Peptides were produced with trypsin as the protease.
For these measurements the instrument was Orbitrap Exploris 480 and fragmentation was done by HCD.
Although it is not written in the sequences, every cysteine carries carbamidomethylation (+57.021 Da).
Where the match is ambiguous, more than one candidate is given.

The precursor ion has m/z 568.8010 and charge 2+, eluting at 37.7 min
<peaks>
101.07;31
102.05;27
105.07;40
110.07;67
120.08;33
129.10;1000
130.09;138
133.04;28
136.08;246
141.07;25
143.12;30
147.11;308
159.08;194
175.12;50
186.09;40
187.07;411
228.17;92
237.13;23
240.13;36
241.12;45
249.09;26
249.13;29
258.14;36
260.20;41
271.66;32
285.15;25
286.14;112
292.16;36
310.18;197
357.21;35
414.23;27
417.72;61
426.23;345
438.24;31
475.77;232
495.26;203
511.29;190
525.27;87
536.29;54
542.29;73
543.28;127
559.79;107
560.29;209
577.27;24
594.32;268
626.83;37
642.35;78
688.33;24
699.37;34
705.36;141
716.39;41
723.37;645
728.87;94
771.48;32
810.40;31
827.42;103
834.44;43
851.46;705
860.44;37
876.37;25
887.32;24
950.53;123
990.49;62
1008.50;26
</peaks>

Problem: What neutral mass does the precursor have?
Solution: 1135.587 Da, which is the difference m/z − 1.00728 multiplied by 2.

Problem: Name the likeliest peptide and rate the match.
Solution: DAVKEVGQYK, very strong, 99%

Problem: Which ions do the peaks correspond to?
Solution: [(101.07, "imm Q"), (102.05, "imm E"), (129.10, "y1-H2O"), (130.09, "y1-NH3"), (136.08, "imm Y"), (147.11, "y1"), (159.08, "a2"), (186.09, "internal GQ"), (187.07, "b2"), (228.17, "internal VK"), (258.14, "a3"), (285.15, "internal VGQ"), (286.14, "b3"), (292.16, "y2-H2O"), (310.18, "y2"), (357.21, "internal VKE"), (414.23, "b4"), (417.72, "y7-NH3++"), (426.23, "y7++"), (438.24, "y3"), (475.77, "y8++"), (495.26, "y4"), (511.29, "y9++"), (525.27, "b5-H2O"), (543.28, "b5"), (559.79, "prec-H2O++"), (560.29, "prec-NH3++"), (594.32, "y5"), (642.35, "b6"), (699.37, "b7"), (705.36, "y6-H2O"), (723.37, "y6"), (810.40, "b8-NH3"), (827.42, "b8"), (834.44, "y7-NH3"), (851.46, "y7"), (950.53, "y8"), (990.49, "b9")]

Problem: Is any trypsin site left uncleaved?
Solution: It contains 1, located after K4.

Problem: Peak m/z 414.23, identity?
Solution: The peak at m/z 414.23 is b4: the first 4 residues (DAVK), charge 1+.

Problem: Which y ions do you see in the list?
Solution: y1, y2, y3, y4, y5, y6, y7, y8 and y9.